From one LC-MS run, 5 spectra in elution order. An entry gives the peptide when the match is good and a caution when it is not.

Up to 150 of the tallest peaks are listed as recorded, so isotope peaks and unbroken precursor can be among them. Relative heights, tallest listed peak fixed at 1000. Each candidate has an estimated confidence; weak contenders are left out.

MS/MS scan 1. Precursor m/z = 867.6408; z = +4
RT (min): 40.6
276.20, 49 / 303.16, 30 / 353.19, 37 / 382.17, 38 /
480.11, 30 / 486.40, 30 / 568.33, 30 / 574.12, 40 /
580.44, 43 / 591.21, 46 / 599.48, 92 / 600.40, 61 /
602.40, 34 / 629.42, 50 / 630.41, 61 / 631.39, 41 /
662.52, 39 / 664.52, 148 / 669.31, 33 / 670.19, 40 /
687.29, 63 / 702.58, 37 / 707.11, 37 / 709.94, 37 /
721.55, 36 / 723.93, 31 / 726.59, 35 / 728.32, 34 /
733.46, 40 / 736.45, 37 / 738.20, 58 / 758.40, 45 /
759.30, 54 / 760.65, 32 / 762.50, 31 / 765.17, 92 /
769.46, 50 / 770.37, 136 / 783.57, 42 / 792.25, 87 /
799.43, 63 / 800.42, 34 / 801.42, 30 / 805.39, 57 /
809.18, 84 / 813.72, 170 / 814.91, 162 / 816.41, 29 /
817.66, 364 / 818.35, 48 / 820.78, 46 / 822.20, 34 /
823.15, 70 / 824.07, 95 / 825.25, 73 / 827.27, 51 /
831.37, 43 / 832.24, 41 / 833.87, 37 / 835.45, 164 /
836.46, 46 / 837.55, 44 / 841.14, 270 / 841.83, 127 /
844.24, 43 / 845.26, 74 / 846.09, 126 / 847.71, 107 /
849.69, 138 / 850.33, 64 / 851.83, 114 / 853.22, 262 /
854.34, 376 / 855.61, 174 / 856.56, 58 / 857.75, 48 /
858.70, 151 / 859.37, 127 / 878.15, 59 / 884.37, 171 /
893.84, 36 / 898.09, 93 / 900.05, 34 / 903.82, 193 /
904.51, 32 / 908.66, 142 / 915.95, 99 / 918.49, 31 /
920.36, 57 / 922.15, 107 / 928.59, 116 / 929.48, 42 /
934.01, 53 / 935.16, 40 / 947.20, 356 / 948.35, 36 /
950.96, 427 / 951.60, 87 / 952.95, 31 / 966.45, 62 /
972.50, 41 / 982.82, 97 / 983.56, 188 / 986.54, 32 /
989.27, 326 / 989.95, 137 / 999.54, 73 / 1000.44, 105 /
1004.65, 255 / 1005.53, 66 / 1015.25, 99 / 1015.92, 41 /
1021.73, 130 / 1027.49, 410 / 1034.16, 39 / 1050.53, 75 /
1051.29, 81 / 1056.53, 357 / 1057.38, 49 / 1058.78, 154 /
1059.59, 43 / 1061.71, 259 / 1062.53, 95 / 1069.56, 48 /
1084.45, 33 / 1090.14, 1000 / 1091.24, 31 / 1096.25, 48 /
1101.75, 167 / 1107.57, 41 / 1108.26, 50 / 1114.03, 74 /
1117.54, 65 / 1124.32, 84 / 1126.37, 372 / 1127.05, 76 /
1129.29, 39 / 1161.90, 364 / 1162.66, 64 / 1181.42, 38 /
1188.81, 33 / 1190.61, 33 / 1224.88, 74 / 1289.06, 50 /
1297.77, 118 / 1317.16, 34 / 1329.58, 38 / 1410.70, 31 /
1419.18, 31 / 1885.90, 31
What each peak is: y2 +EK 276.20 | y5 +PQE 630.41 | y6 +K 758.40 | y7 +P 855.61 | y15++ 853.22 | y16++ +T 903.82 | y17++ +S 947.20 | y18++ +D 1004.65 | y19++ +N 1061.71 | y20++ +E 1126.37 | y21++ +A 1161.90 | y23+++ +AK 841.14 | y24+++ +E 884.37 | y25+++ +L 922.15 | y26+++ +S 950.96 | y27+++ +D 989.27 | y28+++ +N 1027.49 | y29+++ +S 1056.53 | y30+++ +T 1090.14 | b16++ 831.37 | b27++ 1419.18 | y8-H2O 966.45 | b7-NH3 687.29 | b10-NH3 1000.44 | b18-H2O++ 908.66 | b25-H2O++ 1297.77 | y22+++ or y14++ 817.66 | y7 13C 856.56
Possible identities:
1) QATSNDSLEAKAENDSTASQSEMSEPKPQEEK picked at isotope +1 (prob. 0.65)
2) QATSNDSLEAKAENDSTASQ(+0.98)SEMSEPKPQEEK (prob. 0.20)
3) QATSNDSLEAKAEN(+0.98)DSTASQSEMSEPKPQEEK (prob. 0.10)
The extra dalton could be deamidation or an isotope peak.
Observed mass: 3466.534 Da (M+1 peak)

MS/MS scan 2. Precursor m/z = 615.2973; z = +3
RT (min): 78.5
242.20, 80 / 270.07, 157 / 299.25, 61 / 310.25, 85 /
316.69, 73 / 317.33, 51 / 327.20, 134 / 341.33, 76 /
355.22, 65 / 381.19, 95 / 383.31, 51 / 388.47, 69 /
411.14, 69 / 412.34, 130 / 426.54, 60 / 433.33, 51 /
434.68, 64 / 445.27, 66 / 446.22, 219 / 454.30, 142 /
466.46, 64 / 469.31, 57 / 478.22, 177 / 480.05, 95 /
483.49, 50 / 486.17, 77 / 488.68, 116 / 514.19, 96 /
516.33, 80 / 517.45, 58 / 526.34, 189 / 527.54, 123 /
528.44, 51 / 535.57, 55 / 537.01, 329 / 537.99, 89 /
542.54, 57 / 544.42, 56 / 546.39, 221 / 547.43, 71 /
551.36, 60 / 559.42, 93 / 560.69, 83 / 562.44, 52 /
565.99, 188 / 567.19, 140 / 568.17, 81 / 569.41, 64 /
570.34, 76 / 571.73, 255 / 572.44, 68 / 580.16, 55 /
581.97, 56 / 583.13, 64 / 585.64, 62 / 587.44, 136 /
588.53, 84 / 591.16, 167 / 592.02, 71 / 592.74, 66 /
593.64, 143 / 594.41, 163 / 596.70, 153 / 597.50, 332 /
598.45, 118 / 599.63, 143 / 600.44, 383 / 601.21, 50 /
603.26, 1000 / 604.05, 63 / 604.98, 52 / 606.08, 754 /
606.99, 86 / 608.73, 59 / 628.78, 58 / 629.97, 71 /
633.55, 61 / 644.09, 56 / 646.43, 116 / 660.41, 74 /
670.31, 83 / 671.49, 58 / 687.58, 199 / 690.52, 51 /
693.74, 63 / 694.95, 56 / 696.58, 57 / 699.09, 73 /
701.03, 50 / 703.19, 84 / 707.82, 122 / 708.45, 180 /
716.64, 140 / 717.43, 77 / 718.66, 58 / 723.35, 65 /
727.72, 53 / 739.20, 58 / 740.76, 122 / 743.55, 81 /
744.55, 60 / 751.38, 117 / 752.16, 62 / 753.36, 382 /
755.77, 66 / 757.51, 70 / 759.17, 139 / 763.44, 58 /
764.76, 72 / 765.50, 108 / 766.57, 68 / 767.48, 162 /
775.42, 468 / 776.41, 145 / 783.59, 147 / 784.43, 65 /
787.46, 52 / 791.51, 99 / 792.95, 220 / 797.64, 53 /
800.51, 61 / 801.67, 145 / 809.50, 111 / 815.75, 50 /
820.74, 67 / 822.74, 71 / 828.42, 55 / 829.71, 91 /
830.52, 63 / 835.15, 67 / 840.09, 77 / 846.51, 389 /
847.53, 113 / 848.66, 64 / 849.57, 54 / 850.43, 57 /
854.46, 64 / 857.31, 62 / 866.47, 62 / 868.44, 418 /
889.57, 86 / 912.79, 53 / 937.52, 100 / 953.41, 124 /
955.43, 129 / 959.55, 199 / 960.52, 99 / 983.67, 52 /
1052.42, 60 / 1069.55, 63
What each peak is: y2 +YK 310.25 | y3 +A 381.19 | y6 +GEW 753.36 | y7 +N(+0.98) 868.44 | y8 +S 955.43 | y8++ 478.22 | y9 +N 1069.55 | b2 +LK 242.20 | b3 +G 299.25 | b4 +I 412.34 | b6 +SF 646.43 | b7 +E 775.42 | b8 +N 889.57 | b9++ +S 488.68 | b10++ +N(+0.98) 546.39 | b7 13C 776.41
Possible identities:
1) LKGISFENSN(+0.98)GEWAYK (prob. 0.99)
Molecular formula: C84H122N20O27
Calculated mass: 1842.8788 Da
Explained intensity: 16%
Bond coverage: 10 of 15
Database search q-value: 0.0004
Observed mass: 1842.870 Da
Residues the ladder does not order: L1-K2, S5-F6, G11-W13, Y15-K16

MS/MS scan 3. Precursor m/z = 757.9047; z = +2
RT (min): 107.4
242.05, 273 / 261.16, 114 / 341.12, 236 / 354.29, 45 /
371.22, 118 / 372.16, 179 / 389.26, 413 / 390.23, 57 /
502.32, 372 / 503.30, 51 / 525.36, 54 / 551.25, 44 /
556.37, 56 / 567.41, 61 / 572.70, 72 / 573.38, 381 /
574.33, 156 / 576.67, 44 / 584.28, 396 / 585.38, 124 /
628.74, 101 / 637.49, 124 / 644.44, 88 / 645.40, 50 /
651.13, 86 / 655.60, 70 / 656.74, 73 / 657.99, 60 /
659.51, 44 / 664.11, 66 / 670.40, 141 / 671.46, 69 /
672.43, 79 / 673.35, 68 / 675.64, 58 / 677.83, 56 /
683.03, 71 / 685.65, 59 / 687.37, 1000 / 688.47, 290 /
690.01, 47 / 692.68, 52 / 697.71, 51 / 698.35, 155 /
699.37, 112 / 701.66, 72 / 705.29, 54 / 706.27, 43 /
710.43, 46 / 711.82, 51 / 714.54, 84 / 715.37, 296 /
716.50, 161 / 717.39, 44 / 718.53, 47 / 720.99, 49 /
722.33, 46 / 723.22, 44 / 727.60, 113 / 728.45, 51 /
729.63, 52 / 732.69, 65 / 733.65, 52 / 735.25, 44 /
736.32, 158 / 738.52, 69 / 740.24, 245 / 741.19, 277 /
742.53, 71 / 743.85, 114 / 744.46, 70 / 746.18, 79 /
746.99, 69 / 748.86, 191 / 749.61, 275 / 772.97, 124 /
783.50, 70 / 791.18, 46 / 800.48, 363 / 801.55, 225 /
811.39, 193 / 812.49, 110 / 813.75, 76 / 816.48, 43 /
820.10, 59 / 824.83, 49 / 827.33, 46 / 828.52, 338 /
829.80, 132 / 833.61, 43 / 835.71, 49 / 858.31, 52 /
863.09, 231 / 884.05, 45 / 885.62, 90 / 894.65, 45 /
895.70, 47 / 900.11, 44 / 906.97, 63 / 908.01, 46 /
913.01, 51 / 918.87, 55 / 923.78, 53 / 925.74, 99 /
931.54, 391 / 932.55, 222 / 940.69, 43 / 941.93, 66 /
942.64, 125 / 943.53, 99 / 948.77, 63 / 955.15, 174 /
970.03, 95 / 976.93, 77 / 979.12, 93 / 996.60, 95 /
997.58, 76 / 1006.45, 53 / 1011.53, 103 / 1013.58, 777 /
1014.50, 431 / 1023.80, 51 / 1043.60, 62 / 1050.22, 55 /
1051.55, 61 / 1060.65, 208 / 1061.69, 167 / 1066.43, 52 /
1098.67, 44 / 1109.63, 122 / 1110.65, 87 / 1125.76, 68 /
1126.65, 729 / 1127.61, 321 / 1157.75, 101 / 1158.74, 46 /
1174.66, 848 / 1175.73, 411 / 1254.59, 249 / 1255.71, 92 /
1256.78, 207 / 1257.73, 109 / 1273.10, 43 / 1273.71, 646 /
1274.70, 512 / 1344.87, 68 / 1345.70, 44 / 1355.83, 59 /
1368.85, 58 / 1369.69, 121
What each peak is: y2 +NK 261.16 | y3 +Q 389.26 | y4 +I 502.32 | y5 +A 573.38 | y6 +N 687.37 | y7 +L 800.48 | y8 +M 931.54 | y9 +E 1060.65 | y10 +N 1174.66 | y11 +V 1273.71 | y11++ 637.49 | b2 +(+57.02)-LA 242.05 | b3 +V 341.12 | b5 +NE 584.28 | b6 +M 715.37 | b7 +L 828.52 | b8 +N 942.64 | b9 +A 1013.58 | b10 +I 1126.65 | b11 +Q 1254.59 | b12 +N 1368.85 | y3-H2O 371.22 | y6-NH3 670.40 | y7-NH3 783.50 | b6-NH3 698.35 | b7-NH3 811.39 | b9-NH3 996.60 | b10-NH3 1109.63 | a10 1098.67 | prec-H2O++ 748.86 | y3 13C 390.23 | y4 13C 503.30 | y5 13C 574.33 | b5 13C 585.38 | y6-NH3 13C 671.46 | y6 13C 688.47 | b6 13C 716.50 | y7 13C 801.55 | b7-NH3 13C 812.49 | y8 13C 932.55 | b9-NH3 13C 997.58 | b9 13C 1014.50 | y9 13C 1061.69 | b10-NH3 13C 1110.65 | b10 13C 1127.61 | y10 13C 1175.73 | y11 13C 1274.70
Possible identities:
1) (+57.02)-LAVNEMLNAIQNK (prob. 0.80)
2) anything else (prob. 0.20)
Observed mass: 1513.795 Da

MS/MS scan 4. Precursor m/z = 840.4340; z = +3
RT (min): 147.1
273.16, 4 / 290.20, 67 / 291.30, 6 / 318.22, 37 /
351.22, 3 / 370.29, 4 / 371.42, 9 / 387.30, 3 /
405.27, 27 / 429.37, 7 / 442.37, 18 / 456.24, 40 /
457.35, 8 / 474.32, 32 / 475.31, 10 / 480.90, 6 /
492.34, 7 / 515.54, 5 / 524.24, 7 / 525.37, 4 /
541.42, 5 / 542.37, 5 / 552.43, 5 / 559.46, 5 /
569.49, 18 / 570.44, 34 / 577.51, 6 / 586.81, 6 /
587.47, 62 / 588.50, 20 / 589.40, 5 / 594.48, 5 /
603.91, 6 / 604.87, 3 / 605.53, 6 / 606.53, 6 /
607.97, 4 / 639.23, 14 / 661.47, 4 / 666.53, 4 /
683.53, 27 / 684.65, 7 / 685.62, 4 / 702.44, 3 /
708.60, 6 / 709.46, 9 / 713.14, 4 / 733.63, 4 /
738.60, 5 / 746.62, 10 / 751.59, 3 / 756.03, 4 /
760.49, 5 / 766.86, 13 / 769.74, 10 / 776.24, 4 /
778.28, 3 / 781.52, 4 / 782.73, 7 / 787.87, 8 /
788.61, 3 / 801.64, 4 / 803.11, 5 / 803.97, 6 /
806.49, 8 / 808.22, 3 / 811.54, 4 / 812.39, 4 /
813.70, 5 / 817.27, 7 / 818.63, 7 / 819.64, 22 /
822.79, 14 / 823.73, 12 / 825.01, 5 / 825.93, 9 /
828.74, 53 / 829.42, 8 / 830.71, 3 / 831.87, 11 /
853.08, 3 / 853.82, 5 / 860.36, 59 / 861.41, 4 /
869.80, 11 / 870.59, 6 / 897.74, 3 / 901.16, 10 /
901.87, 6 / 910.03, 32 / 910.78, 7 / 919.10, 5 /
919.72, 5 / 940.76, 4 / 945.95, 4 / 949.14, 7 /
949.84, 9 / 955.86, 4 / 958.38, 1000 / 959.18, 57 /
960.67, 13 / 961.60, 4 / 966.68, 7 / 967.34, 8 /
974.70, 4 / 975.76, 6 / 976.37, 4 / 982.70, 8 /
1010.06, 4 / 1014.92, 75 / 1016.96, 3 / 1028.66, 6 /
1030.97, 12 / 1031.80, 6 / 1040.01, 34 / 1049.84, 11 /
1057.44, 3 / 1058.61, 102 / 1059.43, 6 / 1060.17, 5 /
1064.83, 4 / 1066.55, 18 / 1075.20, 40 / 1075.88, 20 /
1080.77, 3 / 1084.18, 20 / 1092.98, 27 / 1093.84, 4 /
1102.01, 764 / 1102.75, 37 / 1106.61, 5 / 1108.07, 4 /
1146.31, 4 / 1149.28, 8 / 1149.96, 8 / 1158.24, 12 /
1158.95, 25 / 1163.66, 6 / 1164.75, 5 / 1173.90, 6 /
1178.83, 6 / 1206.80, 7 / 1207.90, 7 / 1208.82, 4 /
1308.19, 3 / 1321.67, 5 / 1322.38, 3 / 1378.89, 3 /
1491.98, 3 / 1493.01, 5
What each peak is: y16++ 860.36 | y18++ +PV 958.38 | y19++ +L 1014.92 | y21++ +SS 1102.01 | b2 +(+57.02)-FL 318.22 | b3 +S 405.27 | b4-H2O 474.32 | b5-H2O 587.47 | a2 290.20 | b4-H2O 13C 475.31 | b5-H2O 13C 588.50
Possible identities:
1) (+57.02)-FLSSLPVGGIGLDFVHDNGYNLK (prob. 0.20)
2) (+57.02)-FLSSLPVGGLGLDFVHDNGYNLK (prob. 0.20)
3) anything else (prob. 0.60)
I/L variants: identical fragment masses.
Observed mass: 2518.280 Da

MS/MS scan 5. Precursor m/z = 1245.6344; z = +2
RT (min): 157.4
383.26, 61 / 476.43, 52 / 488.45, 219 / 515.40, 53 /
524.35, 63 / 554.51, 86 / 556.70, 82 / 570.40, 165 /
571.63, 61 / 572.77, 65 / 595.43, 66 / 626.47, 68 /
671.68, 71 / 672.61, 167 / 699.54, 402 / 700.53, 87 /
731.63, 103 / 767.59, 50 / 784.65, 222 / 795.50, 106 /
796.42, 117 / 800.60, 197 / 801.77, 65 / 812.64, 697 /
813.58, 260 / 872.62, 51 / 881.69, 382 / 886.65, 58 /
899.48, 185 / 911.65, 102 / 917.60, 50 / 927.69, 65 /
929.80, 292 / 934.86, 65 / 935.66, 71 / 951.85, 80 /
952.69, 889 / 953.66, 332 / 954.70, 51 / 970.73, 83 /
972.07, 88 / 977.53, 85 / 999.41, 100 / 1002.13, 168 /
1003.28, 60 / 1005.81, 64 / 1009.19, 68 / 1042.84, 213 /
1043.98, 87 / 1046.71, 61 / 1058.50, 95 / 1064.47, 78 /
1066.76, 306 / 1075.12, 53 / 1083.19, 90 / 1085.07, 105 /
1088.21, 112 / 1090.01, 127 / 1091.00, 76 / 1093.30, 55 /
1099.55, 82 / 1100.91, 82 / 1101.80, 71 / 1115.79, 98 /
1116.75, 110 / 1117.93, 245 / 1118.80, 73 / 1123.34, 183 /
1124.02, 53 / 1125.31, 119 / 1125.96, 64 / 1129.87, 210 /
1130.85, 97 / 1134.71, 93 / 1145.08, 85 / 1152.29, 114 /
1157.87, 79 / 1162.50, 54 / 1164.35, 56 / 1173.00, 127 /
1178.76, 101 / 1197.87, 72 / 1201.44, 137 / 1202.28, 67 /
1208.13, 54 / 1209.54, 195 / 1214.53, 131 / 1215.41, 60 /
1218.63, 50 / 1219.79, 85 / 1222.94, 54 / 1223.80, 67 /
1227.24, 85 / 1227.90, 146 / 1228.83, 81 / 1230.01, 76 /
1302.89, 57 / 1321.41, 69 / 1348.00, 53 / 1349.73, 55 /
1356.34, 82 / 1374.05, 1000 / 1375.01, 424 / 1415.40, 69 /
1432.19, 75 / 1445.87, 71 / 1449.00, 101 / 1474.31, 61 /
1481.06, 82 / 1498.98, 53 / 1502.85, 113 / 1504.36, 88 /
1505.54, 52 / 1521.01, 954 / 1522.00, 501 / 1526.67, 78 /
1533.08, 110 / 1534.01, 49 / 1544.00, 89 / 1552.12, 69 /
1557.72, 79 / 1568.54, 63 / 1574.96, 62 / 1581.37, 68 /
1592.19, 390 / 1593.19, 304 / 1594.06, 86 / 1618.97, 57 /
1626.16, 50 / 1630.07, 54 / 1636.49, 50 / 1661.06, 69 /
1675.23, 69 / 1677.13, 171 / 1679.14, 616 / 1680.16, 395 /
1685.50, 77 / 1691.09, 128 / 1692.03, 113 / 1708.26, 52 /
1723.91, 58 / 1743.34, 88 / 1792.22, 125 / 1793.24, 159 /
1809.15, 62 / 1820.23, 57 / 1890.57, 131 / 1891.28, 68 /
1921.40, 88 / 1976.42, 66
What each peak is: y4 488.45 | y6 +AI 672.61 | y7 +Q 800.60 | y8 +E 929.80 | y9 +I 1042.84 | y10 +S 1129.87 | y12 +ED 1374.05 | y13 +F 1521.01 | y14 +A 1592.19 | y15 +S 1679.14 | y16 +L 1792.22 | y17 +E 1921.40 | y20++ +VND 1125.31 | b5 570.40 | b6 +E 699.54 | b7 +L 812.64 | b8 +S 899.48 | b9 +A 970.73 | b10 +F 1117.93 | b13 +EDS 1449.00 | b15 +IE 1691.09 | y8-H2O 911.65 | y11-NH3 1227.90 | y14-NH3 1574.96 | y15-H2O 1661.06 | b7-NH3 795.50 | b8-H2O 881.69 | b9-H2O 952.69 | b10-NH3 1100.91 | b14-H2O 1544.00 | a6 671.68 | a7 784.65 | b6 13C 700.53 | y7 13C 801.77 | b7 13C 813.58 | b9-H2O 13C 953.66 | y9 13C 1043.98 | b10-NH3 13C 1101.80 | b10 13C 1118.80 | y10 13C 1130.85 | y12 13C 1375.01 | y13 13C 1522.00 | y14 13C 1593.19 | y15 13C 1680.16 | b15 13C 1692.03 | y16 13C 1793.24
Possible identities:
1) (+57.02)-IAVNDELSAFEDSIEQAIELVK (prob. 0.65)
2) anything else (prob. 0.35)
Observed mass: 2489.254 Da

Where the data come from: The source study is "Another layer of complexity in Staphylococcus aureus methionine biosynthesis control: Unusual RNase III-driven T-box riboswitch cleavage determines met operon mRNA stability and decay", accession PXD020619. The sample is from Staphylococcus aureus subsp. aureus str. Newman. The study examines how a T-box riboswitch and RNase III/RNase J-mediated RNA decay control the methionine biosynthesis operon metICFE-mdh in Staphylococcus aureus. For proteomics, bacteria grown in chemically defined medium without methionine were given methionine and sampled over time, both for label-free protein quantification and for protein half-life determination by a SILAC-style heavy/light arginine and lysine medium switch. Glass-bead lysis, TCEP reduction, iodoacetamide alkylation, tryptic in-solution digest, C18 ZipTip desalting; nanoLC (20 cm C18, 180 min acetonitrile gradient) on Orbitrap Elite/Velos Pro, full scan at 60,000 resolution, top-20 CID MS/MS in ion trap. Experimental condition: strain: Newman; material: cells; medium: chemically defined medium without methionine; treatment: methionine addition after methionine deprivation; dose: 10 mM methionine; time: 60 min after methionine addition; method: Orbitrap Elite, label-free. Enzymatic digestion was performed using trypsin. The peptide ions were fragmented by CID. Fragment tolerance: 0.5 m/z.